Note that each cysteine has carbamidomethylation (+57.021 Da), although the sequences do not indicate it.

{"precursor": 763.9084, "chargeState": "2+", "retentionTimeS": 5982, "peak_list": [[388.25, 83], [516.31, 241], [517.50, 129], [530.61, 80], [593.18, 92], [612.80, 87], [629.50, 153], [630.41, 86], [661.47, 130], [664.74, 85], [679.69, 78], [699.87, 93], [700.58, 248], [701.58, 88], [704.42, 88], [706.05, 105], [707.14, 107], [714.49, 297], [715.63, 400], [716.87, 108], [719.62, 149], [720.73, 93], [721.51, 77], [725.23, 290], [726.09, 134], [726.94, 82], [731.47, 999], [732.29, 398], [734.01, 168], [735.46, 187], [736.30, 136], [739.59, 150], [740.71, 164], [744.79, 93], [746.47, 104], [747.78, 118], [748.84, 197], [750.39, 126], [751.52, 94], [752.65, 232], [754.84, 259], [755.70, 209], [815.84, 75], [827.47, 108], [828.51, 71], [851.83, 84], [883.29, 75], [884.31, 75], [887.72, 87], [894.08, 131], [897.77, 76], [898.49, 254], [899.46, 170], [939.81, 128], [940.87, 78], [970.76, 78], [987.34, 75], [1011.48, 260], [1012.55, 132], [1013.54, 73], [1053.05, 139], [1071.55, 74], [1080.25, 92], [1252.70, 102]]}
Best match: (fo)-IEDEQALALQLQK (85%) or none of these (15%)
Modifications: formylation on the N-terminus
Elemental formula: C66H111N17O24
Calculated mass: 1525.7988 Da
Mass error: +2.3 ppm
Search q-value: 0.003
Protein: Myosin-6 (Myh6, Q02566)
Position in protein: 1096-1108
Protein's organism: Mus musculus
Order taken from the database: I1-A6, Q12-K13
Identified fragments: 388.25 y3, 516.31 y4, 629.50 y5, 700.58 y6, 714.49 b6, 827.47 b7, 898.49 b8, 1011.48 b9, 1252.70 b11, 754.84 p-18^2, 701.58 y6 M+1, 828.51 b7 M+1, 899.46 b8 M+1

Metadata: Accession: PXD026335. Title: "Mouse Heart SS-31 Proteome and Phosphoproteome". In terms of species, the sample is from Mus musculus. Sample details: material: heart; extract: phosphopeptide enrichment (Fe-IMAC); method: LTQ Orbitrap Velos, CID ion trap MS/MS. For digestion, trypsin was used. MS/MS fragmentation: CID. Low-resolution MS/MS; allow 0.5 m/z on fragment masses.